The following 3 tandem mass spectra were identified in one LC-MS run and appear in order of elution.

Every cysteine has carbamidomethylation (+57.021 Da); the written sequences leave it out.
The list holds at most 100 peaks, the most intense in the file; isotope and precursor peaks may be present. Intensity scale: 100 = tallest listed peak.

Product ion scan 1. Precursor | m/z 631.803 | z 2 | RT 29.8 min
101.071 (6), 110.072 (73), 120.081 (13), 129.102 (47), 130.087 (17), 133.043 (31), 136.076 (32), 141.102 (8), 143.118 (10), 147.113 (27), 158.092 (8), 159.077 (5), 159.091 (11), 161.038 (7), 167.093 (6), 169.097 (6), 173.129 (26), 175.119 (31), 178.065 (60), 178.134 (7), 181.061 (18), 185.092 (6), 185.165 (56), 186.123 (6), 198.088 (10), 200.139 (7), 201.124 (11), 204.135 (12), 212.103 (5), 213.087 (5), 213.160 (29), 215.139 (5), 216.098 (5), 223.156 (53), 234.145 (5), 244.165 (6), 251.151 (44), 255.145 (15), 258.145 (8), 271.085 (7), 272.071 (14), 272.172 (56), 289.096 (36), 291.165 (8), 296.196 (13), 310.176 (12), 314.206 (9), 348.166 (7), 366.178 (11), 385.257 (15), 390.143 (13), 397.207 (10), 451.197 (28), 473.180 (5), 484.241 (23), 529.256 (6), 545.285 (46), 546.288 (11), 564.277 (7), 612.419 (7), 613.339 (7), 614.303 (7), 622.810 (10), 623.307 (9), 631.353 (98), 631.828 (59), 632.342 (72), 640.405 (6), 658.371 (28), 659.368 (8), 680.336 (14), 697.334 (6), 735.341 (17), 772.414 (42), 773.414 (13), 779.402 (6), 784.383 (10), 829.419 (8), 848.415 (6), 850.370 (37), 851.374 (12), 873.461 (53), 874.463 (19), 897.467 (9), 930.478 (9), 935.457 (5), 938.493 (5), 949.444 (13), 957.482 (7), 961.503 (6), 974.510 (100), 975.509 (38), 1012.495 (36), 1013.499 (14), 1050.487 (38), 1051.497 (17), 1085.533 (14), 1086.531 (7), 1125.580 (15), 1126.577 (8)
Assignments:
| m/z | ion |
|---|---|
| 974.510 | y8+ |
| 272.172 | y2+ |
| 873.461 | y7+ |
| 545.285 | y4+ |
| 772.414 | y6+ |
| 975.509 | y8+ 13C |
| 289.096 | b2+ |
| 133.043 | a1+ |
| 175.119 | y1+ |
| 658.371 | y5+ |
| 874.463 | y7+ 13C |
| 255.145 | y2-NH3+ |
| 385.257 | y3+ |
| 1085.533 | y9-NH3+ |
| 272.071 | b2-NH3+ |
| 390.143 | b3+ |
| 773.414 | y6+ 13C |
| 546.288 | y4+ 13C |
| 659.368 | y5+ 13C |
| 158.092 | y1-NH3+ |
| 957.482 | y8-NH3+ |
| 1086.531 | y9-NH3+ 13C |
| 271.085 | b2-H2O+ |
| 101.071 | imm. Q |
| 473.180 | b4-H2O+ |
Leading candidate: CQTTNICIPR
Posterior probability: 99%
Elemental formula: C50H87N17O17S2
Protein: Low-density lipoprotein receptor-related protein 2 (LRP2, F6ZGI6)
Residues: 2835-2844

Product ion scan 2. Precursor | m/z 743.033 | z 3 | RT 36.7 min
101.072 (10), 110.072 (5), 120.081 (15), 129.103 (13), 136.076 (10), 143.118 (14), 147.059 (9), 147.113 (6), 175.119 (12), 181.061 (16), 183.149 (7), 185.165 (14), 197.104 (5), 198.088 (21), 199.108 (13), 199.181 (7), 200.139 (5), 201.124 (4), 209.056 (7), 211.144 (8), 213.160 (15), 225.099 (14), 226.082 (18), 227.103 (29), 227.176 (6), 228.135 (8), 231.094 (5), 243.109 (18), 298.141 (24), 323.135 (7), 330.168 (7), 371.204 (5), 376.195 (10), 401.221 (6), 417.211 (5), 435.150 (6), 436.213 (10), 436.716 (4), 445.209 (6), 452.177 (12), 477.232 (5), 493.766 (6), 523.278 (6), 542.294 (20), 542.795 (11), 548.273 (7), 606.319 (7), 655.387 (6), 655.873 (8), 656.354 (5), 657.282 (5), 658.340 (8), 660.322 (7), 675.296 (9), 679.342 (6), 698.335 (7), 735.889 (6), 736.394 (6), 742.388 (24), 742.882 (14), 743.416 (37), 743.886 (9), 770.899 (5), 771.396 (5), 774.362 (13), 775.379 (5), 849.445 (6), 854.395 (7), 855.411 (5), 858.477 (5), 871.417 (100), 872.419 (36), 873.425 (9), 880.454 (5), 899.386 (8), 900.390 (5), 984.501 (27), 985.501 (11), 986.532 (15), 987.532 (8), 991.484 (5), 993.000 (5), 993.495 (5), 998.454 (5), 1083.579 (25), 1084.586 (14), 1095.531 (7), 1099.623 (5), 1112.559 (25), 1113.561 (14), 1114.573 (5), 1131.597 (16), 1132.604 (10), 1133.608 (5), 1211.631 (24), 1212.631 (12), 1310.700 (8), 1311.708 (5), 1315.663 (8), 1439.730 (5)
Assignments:
| m/z | ion |
|---|---|
| 871.417 | y7+ |
| 872.419 | y7+ 13C |
| 227.103 | PE internal |
| 984.501 | y8+ |
| 1112.559 | y9+ |
| 1211.631 | y10+ |
| 298.141 | PEA internal |
| 243.109 | b2+ |
| 226.082 | b2-NH3+ |
| 120.081 | imm. F |
| 225.099 | b2-H2O+ |
| 1113.561 | y9+ 13C |
| 774.362 | y6+ |
| 199.108 | PE-CO internal |
| 175.119 | y1+ |
| 1212.631 | y10+ 13C |
| 452.177 | b4-NH3+ |
| 985.501 | y8+ 13C |
| 436.213 | y7++ |
| 101.072 | a1+ |
| 376.195 | y3+ |
| 873.425 | y7+ 13C2 |
| 675.296 | PEAFTE internal |
| 899.386 | b8-H2O+ |
| 211.144 | LP internal |
| 228.135 | VQ internal |
| 1310.700 | y11+ |
| 854.395 | y7-NH3+ |
| 330.168 | TEV internal |
| 660.322 | y5+ |
| 1095.531 | y9-NH3+ |
| 548.273 | y9-NH3++ |
| 323.135 | b3-NH3+ |
| 606.319 | y10++ |
| 183.149 | LP-CO internal |
| 445.209 | PEAF internal |
| 200.139 | VQ-CO internal |
| 1114.573 | y9+ 13C2 |
| 771.396 | y13++ 13C |
| 998.454 | b9-H2O+ |
| 477.232 | FTEV internal |
| 110.072 | imm. H |
| 770.899 | y13++ |
| 993.495 | y17++ 13C |
| 1311.708 | y11+ 13C |
| 993.000 | y17++ |
| 900.390 | b8-H2O+ 13C |
| 1439.730 | y12+ |
| 436.716 | y7++ 13C |
Leading candidate: QNPEAFTEVVQLPNHFSNR
Posterior probability: 99%
Elemental formula: C98H147N29O31
Protein: Stanniocalcin-1 (STC1, A0A9L0R8G6)
Residues: 284-302

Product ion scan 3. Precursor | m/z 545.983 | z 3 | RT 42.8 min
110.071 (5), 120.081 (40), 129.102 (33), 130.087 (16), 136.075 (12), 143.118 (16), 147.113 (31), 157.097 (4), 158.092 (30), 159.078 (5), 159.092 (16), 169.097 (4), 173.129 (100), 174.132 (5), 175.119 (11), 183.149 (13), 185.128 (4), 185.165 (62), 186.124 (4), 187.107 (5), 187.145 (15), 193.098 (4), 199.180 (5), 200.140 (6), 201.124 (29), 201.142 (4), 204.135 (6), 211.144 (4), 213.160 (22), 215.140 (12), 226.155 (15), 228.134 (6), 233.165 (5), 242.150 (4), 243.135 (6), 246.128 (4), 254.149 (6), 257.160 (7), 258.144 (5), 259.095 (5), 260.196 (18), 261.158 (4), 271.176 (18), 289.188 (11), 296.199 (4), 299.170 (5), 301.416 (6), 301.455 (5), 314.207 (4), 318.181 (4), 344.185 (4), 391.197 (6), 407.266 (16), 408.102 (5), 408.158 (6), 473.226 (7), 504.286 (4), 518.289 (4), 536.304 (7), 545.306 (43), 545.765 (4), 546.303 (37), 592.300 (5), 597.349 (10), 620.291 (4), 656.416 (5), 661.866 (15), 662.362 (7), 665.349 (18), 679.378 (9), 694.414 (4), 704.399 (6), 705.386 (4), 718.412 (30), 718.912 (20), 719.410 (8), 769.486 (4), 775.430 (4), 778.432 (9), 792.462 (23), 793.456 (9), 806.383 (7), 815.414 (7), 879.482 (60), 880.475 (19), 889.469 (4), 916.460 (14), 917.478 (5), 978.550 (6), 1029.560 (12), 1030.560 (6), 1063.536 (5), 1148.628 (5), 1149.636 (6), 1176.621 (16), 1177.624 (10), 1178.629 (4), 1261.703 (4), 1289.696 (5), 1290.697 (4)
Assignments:
| m/z | ion |
|---|---|
| 173.129 | a2+ |
| 120.081 | imm. F |
| 129.102 | y1-H2O+ |
| 147.113 | y1+ |
| 718.412 | y12++ |
| 201.124 | b2+ |
| 718.912 | y12++ 13C |
| 260.196 | y2+ |
| 407.266 | y3+ |
| 130.087 | y1-NH3+ |
| 661.866 | y11++ |
| 597.349 | y10++ |
| 719.410 | y12++ 13C2 |
| 662.362 | y11++ 13C |
| 204.135 | y3++ |
| 174.132 | a2+ 13C |
| 296.199 | b3-H2O+ |
| 314.207 | b3+ |
Leading candidate: SLLESLRTDTIFLK
Posterior probability: 90%
Elemental formula: C74H126N18O23
Protein: Amine oxidase (LOC100147151, F7CWC8)
Residues: 240-253

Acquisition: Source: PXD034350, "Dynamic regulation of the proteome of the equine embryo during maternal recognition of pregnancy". Origin (species): Equus caballus. The digesting enzyme was trypsin. The measurements used Q Exactive HF as the mass spectrometer and HCD for fragmentation.